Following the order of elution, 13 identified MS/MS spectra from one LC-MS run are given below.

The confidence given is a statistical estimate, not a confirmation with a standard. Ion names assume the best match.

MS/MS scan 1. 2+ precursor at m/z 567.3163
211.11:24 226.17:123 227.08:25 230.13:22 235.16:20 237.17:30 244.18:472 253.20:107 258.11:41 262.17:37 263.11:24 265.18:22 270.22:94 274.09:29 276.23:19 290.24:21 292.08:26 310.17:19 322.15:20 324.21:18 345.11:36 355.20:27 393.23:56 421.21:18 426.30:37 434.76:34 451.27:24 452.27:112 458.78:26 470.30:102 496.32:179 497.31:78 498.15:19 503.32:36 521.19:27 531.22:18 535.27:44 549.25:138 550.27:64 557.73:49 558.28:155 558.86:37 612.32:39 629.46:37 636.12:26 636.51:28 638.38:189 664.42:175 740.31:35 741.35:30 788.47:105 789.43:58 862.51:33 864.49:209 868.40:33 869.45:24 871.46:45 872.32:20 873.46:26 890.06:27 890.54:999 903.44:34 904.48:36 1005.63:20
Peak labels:
- 244.18: y2
- 470.30: y4
- 638.38: y6
- 864.49: y8
- 270.22: b2
- 496.32: b4
- 664.42: b6
- 890.54: b8
- 226.17: y2-H2O
- 355.20: y3-H2O
- 452.27: y4-H2O
- 253.20: b2-NH3
- 873.46: b8-NH3
- 862.51: a8
- 558.28: parent-H2O++
- 497.31: b4 M+1
First choice: LRPEPAPEPK (strong, 90%)
Precursor error: -5.3 ppm
Protein match: Uncharacterized protein (AB1Y20_003643, A0AB34J7N9)
Neutral mass: 1132.618 Da
Stretches of unproven order: L1-R2, P3-E4, P5-A6, P7-E8, P9-K10

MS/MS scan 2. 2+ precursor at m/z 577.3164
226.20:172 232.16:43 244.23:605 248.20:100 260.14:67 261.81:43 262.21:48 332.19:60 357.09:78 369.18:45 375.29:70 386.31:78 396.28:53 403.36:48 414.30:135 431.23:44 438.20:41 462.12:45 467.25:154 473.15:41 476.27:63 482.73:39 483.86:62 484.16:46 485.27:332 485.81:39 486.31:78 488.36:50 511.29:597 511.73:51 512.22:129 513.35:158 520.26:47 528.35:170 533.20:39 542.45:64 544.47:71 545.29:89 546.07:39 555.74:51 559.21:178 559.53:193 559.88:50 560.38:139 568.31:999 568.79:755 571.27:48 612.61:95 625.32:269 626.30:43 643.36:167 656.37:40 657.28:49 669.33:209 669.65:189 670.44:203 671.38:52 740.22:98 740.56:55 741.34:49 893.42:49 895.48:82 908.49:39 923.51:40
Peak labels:
- 511.29: y5
- 669.33: y7
- 542.45: b7
- 643.36: b8
- 908.49: b11
- 467.25: b6-H2O
- 625.32: b8-H2O
- 386.31: a5
- 414.30: y4 or b5
- 485.27: b6 or y11++
- 740.22: y8 or b9
- 568.31: parent-H2O++
- 626.30: b8-H2O M+1
First choice: LAAGTAGTPPAAR (very strong, 99%)
Precursor error: -6.0 ppm
Protein match: Arf-GAP with coiled-coil, ANK repeat and PH domain-containing protein 2 (AB1Y20_017916, A0AB34JQE3)
Neutral mass: 1152.618 Da
Stretches of unproven order: L1-A6, P9-A11, A12-R13

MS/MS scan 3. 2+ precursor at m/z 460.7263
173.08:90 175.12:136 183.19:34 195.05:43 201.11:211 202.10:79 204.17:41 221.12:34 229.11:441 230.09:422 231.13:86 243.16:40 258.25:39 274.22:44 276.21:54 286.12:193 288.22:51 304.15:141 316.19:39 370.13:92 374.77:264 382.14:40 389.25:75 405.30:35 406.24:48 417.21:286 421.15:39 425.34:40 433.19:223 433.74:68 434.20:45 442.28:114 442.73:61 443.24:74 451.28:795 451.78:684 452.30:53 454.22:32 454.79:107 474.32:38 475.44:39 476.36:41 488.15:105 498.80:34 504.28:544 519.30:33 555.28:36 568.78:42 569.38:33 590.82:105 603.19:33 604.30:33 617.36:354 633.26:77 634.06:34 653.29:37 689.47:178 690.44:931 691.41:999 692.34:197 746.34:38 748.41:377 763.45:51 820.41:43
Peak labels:
- 175.12: y1
- 433.19: y3
- 504.28: y4
- 617.36: y5
- 748.41: y6
- 374.77: y6++
- 173.08: b2
- 417.21: b4
- 488.15: b5
- 746.34: b7
- 276.21: a3
- 389.25: a4
- 286.12: b3-H2O or y2-H2O
- 304.15: b3 or y2
- 451.28: parent-H2O++
First choice: ATMLAEER (very strong, 99%)
Precursor error: -5.7 ppm
Protein match: Methyltransferase domain-containing protein (AB1Y20_019282, A0AB34JU75)
Neutral mass: 919.438 Da
Stretches of unproven order: A1-T2

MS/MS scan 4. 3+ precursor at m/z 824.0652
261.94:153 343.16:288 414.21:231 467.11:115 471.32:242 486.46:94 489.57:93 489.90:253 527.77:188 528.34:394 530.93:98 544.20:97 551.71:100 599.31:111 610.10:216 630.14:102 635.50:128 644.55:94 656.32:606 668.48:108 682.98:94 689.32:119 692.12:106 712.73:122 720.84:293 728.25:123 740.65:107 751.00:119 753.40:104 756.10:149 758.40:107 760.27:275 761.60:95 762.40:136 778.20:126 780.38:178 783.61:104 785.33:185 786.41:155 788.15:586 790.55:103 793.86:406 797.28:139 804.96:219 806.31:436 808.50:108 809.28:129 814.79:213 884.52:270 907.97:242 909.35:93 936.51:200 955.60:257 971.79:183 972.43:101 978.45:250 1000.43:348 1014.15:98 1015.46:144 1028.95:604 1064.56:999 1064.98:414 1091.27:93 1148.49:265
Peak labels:
- 343.16: y3
- 414.21: y4
- 471.32: y5
- 528.34: y6
- 656.32: y8
- 884.52: y10
- 955.60: y11
- 758.40: b18++
- 793.86: b19++
- 907.97: b21++
- 936.51: b22++
- 1000.43: b24++
- 1028.95: b25++
- 1064.56: b26++
- 599.31: y7 or b8-H2O
- 728.25: y17++ or b9-NH3
First choice: ASSGAAGDKGDVSAQGGVAVEGAGGAPAR (strong, 90%)
Precursor error: -4.3 ppm
Protein match: Uncharacterized protein (AB1Y20_006072, A0AB34J181)
Neutral mass: 2469.174 Da
Stretches of unproven order: A1-V18, V20-E21, P27-R29

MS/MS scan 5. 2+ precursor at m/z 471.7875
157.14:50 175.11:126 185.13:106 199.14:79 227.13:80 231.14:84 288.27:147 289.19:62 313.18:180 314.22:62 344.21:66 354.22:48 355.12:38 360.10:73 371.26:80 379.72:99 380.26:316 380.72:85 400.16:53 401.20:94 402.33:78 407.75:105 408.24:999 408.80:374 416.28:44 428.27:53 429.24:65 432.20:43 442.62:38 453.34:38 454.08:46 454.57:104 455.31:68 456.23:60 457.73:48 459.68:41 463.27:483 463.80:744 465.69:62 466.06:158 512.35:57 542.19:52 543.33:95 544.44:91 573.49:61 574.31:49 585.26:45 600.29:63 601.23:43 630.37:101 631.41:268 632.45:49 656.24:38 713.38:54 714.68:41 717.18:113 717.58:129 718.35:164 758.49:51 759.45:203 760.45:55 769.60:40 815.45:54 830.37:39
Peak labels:
- 175.11: y1
- 288.27: y2
- 401.20: y3
- 543.33: y5
- 630.37: y6
- 758.49: y7
- 379.72: y7++
- 185.13: b2
- 313.18: b3
- 400.16: b4
- 455.31: y4-NH3
First choice: LAQSAAILR (very strong, 99%)
Precursor error: -5.7 ppm
Protein match: Glutathione transferase (AB1Y20_008633, A0AB34IUG0)
Neutral mass: 941.560 Da
Stretches of unproven order: L1-A2

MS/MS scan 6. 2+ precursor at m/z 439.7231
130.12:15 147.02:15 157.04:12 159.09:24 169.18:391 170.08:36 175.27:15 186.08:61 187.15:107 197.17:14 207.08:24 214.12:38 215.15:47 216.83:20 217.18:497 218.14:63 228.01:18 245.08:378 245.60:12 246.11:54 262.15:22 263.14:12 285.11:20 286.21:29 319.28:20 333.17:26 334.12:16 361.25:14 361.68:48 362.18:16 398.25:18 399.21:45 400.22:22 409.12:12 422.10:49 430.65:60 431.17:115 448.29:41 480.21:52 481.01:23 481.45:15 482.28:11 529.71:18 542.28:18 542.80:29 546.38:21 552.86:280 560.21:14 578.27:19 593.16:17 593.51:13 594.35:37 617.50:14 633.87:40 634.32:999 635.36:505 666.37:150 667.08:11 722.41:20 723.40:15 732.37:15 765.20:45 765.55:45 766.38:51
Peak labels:
- 319.28: y3
- 448.29: y4
- 634.32: y5
- 765.20: y6
- 245.08: b2
- 217.18: a2
- 159.09: immonium W
- 635.36: y5 M+1
First choice: LMWETAK (very strong, 99%)
Precursor error: -5.8 ppm
Protein match: Pyruvate phosphate dikinase AMP/ATP-binding domain-containing protein (AB1Y20_016563, A0AB34IA73)
Neutral mass: 877.432 Da
Stretches of unproven order: T5-K7

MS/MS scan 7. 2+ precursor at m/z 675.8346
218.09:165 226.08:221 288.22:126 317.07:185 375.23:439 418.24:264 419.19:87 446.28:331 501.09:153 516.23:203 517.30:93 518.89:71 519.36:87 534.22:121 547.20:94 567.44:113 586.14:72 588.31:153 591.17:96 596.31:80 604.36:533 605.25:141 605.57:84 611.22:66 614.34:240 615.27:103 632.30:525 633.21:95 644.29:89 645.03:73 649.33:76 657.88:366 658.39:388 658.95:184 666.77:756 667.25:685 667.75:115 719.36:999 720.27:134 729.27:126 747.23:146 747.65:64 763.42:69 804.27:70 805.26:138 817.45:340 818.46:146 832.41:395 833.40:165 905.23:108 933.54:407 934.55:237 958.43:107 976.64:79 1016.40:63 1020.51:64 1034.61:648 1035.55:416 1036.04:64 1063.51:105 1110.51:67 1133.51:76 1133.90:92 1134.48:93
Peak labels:
- 288.22: y2
- 375.23: y3
- 446.28: y4
- 547.20: y5
- 604.36: y6
- 719.36: y7
- 832.41: y8
- 933.54: y9
- 1034.61: y10
- 1133.51: y11
- 567.44: y11++
- 218.09: b2
- 317.07: b3
- 418.24: b4
- 519.36: b5
- 632.30: b6
- 747.23: b7
- 804.27: b8
- 976.64: b10
- 1063.51: b11
- 1016.40: y10-H2O
- 614.34: b6-H2O
- 729.27: b7-H2O
- 958.43: b10-H2O
- 666.77: parent-H2O++
- 419.19: b4 M+1
- 605.25: y6 M+1
- 615.27: b6-H2O M+1
- 633.21: b6 M+1
- 720.27: y7 M+1
- 833.40: y8 M+1
- 934.55: y9 M+1
- 1035.55: y10 M+1
First choice: GC(+57.02)VTTLDGTASLR (very strong, 99%)
Precursor error: -4.6 ppm
Protein match: Uncharacterized protein (AB1Y20_015978, A0AB34K2K9)
Neutral mass: 1349.655 Da
Stretches of unproven order: G1-C2, L12-R13

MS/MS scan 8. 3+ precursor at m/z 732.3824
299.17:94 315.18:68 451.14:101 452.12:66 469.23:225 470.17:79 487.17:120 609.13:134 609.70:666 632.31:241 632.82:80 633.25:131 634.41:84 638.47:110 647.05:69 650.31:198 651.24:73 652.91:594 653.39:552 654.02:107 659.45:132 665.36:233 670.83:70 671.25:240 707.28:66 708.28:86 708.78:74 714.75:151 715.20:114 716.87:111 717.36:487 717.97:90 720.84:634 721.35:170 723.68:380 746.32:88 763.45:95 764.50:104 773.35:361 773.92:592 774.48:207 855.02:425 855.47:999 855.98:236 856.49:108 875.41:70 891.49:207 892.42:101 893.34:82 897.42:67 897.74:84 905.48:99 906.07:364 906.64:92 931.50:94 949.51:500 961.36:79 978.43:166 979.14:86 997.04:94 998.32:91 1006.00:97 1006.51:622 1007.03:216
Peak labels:
- 315.18: y3
- 609.70: y12++
- 652.91: y13++
- 717.36: y14++
- 773.92: y15++
- 855.02: y16++
- 905.48: y17++
- 1006.51: y19++
- 671.25: y19+++
- 299.17: b3
- 487.17: b5
- 763.45: b7
- 891.49: b8
- 978.43: b9
- 469.23: b5-H2O
- 632.31: b6-H2O
- 746.32: b7-NH3
- 961.36: b9-NH3
- 875.41: b17-H2O++
- 650.31: b6 or b12++
- 892.42: b8 M+1
First choice: ALNSTYLQSPSHPVGQSLPAK (strong, 90%)
Precursor error: -5.9 ppm
Protein match: cGMP-dependent protein kinase (AB1Y20_004372, A0AB34IWC7)
Neutral mass: 2194.125 Da
Stretches of unproven order: A1-L2, P10-L18, P19-K21

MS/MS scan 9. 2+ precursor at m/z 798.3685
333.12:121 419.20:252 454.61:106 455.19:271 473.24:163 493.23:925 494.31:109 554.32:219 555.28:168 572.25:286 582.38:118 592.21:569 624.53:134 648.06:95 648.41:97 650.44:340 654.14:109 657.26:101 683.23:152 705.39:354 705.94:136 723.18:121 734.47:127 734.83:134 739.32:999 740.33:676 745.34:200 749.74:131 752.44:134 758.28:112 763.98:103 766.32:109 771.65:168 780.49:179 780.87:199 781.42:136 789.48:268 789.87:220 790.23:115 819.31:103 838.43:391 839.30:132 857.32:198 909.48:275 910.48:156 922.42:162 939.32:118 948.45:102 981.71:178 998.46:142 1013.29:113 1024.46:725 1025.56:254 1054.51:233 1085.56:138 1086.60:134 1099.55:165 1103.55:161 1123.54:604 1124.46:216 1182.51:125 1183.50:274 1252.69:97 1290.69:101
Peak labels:
- 333.12: y3
- 493.23: y4
- 592.21: y5
- 739.32: y6
- 838.43: y7
- 909.48: y8
- 1024.46: y9
- 1123.54: y10
- 1252.69: y11
- 473.24: b4
- 572.25: b5
- 758.28: b7
- 1103.55: b10
- 455.19: b4-H2O
- 554.32: b5-H2O
- 1085.56: b10-H2O
- 789.48: parent-H2O++
- 494.31: y4 M+1
- 839.30: y7 M+1
- 910.48: y8 M+1
- 1025.56: y9 M+1
- 1124.46: y10 M+1
First choice: ETLEVDAVM(+15.99)VC(+57.02)TGR (very strong, 99%)
Precursor error: -6.7 ppm
Protein match: Dihydrolipoyl dehydrogenase (AB1Y20_010686, A0AB34IQE0)
Neutral mass: 1594.722 Da
Stretches of unproven order: E1-L3, T12-R14

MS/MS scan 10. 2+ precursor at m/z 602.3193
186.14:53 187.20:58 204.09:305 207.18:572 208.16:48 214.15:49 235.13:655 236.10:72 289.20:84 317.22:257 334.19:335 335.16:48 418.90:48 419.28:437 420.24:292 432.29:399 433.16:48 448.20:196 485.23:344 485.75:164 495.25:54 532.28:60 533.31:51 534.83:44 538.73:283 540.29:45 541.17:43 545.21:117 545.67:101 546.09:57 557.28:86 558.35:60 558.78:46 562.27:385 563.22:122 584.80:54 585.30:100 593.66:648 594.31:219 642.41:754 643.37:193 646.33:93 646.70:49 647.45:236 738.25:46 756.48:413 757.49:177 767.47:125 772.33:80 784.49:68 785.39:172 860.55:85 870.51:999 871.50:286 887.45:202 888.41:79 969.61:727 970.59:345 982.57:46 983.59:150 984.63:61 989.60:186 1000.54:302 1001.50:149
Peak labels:
- 204.09: y2
- 317.22: y3
- 432.29: y4
- 642.41: y6
- 756.48: y7
- 870.51: y8
- 969.61: y9
- 485.23: y9++
- 558.78: y10++
- 235.13: b2
- 334.19: b3
- 448.20: b4
- 562.27: b5
- 772.33: b7
- 887.45: b8
- 1000.54: b9
- 186.14: y2-H2O
- 187.20: y2-NH3
- 982.57: b9-H2O
- 983.59: b9-NH3
- 207.18: a2
- 545.21: b5-NH3 or y5
- 593.66: parent-H2O++
- 433.16: y4 M+1
- 563.22: b5 M+1
- 643.37: y6 M+1
- 757.49: y7 M+1
- 871.50: y8 M+1
- 888.41: b8 M+1
- 970.59: y9 M+1
- 984.63: b9-NH3 M+1
- 1001.50: b9 M+1
First choice: SFVNNPIDLGK (very strong, 99%)
Precursor error: -4.6 ppm
Protein match: Uncharacterized protein (AB1Y20_022302, A0AB34JJ75)
Neutral mass: 1202.624 Da
Stretches of unproven order: P6-I7, G10-K11

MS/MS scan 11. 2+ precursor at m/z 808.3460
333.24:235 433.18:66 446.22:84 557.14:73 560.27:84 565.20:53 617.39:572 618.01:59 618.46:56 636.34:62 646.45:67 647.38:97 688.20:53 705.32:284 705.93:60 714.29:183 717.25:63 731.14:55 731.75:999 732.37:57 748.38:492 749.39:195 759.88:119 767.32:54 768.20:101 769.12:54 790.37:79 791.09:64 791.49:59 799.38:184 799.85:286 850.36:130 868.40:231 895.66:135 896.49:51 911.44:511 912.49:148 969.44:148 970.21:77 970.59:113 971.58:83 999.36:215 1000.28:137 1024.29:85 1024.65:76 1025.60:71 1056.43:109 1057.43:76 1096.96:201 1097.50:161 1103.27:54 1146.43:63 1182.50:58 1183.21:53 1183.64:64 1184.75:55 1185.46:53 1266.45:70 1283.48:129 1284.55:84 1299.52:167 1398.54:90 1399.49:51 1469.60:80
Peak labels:
- 333.24: y3
- 446.22: y4
- 560.27: y5
- 617.39: y6
- 748.38: y7
- 911.44: y8
- 1024.65: y9
- 1299.52: y11
- 714.29: y12++
- 705.32: b6
- 868.40: b7
- 999.36: b8
- 1056.43: b9
- 1283.48: b11
- 1398.54: b12
- 1469.60: b13
- 688.20: b6-NH3
- 850.36: b7-H2O
- 1266.45: b11-NH3
- 799.38: parent-H2O++
- 749.39: y7 M+1
- 912.49: y8 M+1
- 1000.28: b8 M+1
- 1057.43: b9 M+1
- 1284.55: b11 M+1
- 1399.49: b12 M+1
First choice: GMQDC(+57.02)LYMGNIDAK (very strong, 99%)
Precursor error: -4.1 ppm
Protein match: GDP-mannose 4,6-dehydratase (AB1Y20_007264, A0AB34IUS4)
Neutral mass: 1614.677 Da
Stretches of unproven order: G1-M2, D4-C5

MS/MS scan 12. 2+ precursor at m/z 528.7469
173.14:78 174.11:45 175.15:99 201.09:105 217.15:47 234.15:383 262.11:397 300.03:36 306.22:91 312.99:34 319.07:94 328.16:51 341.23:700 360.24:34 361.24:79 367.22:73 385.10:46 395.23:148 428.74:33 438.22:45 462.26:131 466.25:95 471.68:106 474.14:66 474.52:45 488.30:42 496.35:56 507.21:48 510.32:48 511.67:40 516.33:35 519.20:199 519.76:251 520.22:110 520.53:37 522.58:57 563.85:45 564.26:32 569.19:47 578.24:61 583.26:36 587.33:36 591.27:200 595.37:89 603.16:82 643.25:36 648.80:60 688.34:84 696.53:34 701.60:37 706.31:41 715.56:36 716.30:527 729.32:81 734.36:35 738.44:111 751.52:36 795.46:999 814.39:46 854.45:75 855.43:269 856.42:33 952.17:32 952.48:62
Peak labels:
- 175.15: y1
- 306.22: y2
- 462.26: y4
- 591.27: y5
- 738.44: y6
- 795.46: y7
- 471.68: y8++
- 262.11: b2
- 319.07: b3
- 466.25: b4
- 595.37: b5
- 751.52: b7
- 578.24: b5-NH3
- 734.36: b7-NH3
- 234.15: a2
- 438.22: a4
- 854.45: a8
- 519.76: parent-H2O++
First choice: NFGFEGVMR (very strong, 99%)
Precursor error: -6.2 ppm
Protein match: Protein transport protein SEC24 (AB1Y20_013428, A0AB34IH90)
Neutral mass: 1055.479 Da
Stretches of unproven order: G6-V7

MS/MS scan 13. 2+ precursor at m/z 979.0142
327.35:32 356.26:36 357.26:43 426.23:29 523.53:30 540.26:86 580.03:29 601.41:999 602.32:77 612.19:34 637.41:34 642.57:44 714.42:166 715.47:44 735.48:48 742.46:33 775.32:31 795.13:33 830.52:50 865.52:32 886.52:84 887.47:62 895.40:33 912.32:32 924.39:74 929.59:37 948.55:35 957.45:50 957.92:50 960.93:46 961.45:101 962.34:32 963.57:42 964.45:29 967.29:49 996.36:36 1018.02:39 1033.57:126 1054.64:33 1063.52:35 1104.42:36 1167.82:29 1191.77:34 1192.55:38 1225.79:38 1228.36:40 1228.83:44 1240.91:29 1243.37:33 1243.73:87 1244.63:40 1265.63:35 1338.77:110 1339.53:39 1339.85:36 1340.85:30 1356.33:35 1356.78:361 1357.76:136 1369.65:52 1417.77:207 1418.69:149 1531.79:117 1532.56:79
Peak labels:
- 601.41: y5
- 714.42: y6
- 886.52: y8
- 1033.57: y9
- 1191.77: y11
- 1417.77: y13
- 1531.79: y14
- 830.52: y15++
- 426.23: b4
- 540.26: b5
- 637.41: b6
- 924.39: b9
- 1243.73: b12
- 1356.78: b13
- 357.26: y3-H2O
- 1054.64: b10-NH3
- 1225.79: b12-H2O
- 1338.77: b13-H2O
- 602.32: y5 M+1
- 715.47: y6 M+1
- 1244.63: b12 M+1
- 1357.76: b13 M+1
- 1418.69: y13 M+1
First choice: LALQNPESAFTAIPEEVK (very strong, 99%)
Precursor error: -3.4 ppm
Protein match: Uncharacterized protein (AB1Y20_001099, A0AB34KAA6)
Neutral mass: 1956.014 Da
Stretches of unproven order: L1-L3, S8-A9, T11-A12, P14-K18

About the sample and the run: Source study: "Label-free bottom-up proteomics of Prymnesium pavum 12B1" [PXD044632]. Species sampled: Prymnesium parvum. Lyophilized cells lysed in urea/SDS buffer, sonicated, reduced (DTT), alkylated (IAA), trypsin digested; nanoLC C18 (150 mm) 183-min gradient, Orbitrap Fusion positive mode, data-dependent HCD with ion-trap MS2. Experimental condition: strain: 12B1; material: lyophilized cell pellet; extract: tryptic peptides (urea/SDS lysate). Digestion enzyme: trypsin. The spectra come from Orbitrap Fusion, and fragmentation was by CID. MS2 resolution: low (0.5 m/z tolerance).